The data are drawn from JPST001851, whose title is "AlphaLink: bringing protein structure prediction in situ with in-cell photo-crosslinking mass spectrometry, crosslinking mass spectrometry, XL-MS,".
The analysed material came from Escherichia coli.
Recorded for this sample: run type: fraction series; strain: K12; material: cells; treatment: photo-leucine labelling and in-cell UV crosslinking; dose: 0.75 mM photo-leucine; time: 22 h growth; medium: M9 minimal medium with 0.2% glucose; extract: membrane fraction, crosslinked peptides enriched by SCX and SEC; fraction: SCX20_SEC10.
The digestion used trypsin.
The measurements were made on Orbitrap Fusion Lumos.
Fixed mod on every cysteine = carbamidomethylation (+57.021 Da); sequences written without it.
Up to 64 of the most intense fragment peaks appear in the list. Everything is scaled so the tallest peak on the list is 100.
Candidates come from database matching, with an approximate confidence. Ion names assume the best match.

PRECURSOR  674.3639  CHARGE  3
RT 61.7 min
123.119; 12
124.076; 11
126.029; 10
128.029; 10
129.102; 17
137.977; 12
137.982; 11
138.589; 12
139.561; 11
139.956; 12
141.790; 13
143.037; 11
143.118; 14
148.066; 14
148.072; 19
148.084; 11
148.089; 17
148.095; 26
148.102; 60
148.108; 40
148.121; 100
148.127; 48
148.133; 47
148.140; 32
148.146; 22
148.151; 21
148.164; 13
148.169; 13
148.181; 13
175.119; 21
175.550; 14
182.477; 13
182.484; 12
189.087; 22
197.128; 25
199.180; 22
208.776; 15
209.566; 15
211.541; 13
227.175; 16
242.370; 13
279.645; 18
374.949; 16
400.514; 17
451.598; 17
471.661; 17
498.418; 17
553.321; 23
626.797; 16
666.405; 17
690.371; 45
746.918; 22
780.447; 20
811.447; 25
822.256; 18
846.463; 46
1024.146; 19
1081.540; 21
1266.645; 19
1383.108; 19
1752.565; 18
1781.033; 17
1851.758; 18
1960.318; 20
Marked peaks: 175.119 y1, 553.321 y4, 666.405 y5, 780.447 y6, 1081.540 y9, 1266.645 y11, 690.371 y12²⁺, 746.918 y13²⁺, 846.463 y15²⁺, 189.087 a2
Leading candidate: TDIAQLLGKDADNLLQHR (secure)
Molecular formula: C86H145N27O29
Calculated monoisotopic mass: 2020.0702 Da
Cleavages seen: 9 of 17
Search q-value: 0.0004
Organism: Escherichia coli
Neutral mass: 2020.070 Da